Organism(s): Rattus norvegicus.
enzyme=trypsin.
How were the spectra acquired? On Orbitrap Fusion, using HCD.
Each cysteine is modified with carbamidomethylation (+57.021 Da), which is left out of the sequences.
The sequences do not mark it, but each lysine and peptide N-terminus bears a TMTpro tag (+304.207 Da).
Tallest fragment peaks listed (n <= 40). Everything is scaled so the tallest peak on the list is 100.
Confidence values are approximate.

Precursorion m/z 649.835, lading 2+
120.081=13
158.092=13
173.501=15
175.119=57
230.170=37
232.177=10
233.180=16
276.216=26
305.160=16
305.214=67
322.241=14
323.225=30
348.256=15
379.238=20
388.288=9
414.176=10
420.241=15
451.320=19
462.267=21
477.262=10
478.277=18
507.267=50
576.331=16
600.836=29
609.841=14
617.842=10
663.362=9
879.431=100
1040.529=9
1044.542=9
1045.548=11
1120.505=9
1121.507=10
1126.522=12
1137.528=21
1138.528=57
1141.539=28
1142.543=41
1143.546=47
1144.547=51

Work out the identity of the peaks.
175.119 = y1 | 507.267 = y4 | 879.431 = y8 | 420.241 = b1 | 477.262 = b2 | 576.331 = b3 | 663.362 = b4 | 158.092 = y1-NH3 | 305.160 = y2-NH3 | 120.081 = Imm-F | 305.214 = cleaved tag

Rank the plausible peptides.
DGVSEGQFR (secure)

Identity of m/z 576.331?
That peak, m/z 576.331, is b3: the first 3 residues (DGV), charge 1+.